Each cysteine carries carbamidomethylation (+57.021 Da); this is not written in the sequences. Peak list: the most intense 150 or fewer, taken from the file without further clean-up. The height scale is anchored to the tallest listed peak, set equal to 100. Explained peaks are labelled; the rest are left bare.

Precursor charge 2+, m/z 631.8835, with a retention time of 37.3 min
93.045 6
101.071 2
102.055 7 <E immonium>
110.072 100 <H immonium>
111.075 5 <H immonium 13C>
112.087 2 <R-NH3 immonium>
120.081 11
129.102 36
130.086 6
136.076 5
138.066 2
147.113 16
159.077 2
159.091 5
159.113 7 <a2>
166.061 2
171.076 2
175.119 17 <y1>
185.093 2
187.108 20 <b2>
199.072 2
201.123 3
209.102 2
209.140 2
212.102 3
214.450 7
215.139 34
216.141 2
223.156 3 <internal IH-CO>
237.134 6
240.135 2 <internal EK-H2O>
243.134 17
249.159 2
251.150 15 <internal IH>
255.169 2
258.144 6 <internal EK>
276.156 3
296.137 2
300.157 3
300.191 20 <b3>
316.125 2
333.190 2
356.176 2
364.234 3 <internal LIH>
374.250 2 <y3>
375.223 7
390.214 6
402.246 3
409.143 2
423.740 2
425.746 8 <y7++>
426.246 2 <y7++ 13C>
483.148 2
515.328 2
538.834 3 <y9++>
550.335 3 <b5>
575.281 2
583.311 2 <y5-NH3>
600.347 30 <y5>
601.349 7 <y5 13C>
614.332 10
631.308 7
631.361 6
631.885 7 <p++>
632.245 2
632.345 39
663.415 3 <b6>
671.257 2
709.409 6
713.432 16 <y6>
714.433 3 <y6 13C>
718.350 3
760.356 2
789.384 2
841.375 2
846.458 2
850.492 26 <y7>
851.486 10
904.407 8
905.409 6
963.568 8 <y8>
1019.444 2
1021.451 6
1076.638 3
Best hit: SVLIHLPEKAR
Match confidence: 99%
Modifications: none | Calculated monoisotopic mass: 1261.7507 Da | Mass error: +1.4 ppm | Explained intensity: 49% | Bond coverage: 7 of 10 | Protein's organism: Dreissena polymorpha | Neutral mass: 1261.752 Da

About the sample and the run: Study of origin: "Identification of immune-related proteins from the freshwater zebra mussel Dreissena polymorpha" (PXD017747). The sample is from Dreissena polymorpha. Digested with trypsin. Data acquired on Q Exactive HF.